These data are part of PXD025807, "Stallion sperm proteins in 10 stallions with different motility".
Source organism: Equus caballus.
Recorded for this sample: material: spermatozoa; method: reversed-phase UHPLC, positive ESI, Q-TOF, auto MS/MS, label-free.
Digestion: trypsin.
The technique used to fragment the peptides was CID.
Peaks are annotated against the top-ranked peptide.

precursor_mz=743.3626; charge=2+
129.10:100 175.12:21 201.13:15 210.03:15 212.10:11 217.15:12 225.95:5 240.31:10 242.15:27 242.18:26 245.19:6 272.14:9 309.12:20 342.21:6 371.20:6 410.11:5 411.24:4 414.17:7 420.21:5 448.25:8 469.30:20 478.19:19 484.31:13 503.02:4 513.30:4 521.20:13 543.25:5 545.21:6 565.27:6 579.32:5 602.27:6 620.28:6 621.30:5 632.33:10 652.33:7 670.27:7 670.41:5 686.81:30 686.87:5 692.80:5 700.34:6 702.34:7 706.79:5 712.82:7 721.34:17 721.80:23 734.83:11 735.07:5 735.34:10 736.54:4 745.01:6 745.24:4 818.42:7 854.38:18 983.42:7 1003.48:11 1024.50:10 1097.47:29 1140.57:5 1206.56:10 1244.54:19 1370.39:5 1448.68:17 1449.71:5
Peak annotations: 175.12 y1, 242.18 b2, 272.14 y2-NH3, 420.21 y3, 478.19 int FNES, 602.27 y5-H2O, 620.28 y5, 632.33 b5, 686.81 y11(2+), 702.34 b6-NH3, 854.38 y7, 983.42 y8, 1097.47 y9, 1244.54 y10
Possible peptides: {"IKFNESFAEMNR": "99%"}
PTMs: none; Formula: C65H100N18O20S; Error: +1.6 ppm; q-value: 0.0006; Source protein: Cytochrome c oxidase subunit 4 isoform 1, mitochondrial (COX4I1, F6ZKC8); Position in protein: 240-251; Protein's organism: Equus caballus; Observed mass: 1484.711 Da